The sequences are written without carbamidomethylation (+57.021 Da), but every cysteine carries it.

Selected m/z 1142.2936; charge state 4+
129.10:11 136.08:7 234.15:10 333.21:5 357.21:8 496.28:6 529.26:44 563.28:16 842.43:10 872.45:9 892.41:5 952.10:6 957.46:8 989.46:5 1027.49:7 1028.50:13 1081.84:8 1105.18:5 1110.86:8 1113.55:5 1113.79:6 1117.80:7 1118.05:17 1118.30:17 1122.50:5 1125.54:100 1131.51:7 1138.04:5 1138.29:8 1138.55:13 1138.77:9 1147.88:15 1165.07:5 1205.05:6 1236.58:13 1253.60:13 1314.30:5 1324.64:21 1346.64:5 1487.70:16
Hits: no peptide assigned

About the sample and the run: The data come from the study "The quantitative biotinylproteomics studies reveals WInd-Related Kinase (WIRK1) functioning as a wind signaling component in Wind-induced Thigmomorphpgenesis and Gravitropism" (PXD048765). The sample was taken from Arabidopsis thaliana. Sample conditions: material: aerial parts; treatment: wind 4 m/s for 5 min; genotype: MKK1-TurboID transgenic. Analysis was carried out on Orbitrap Fusion Lumos.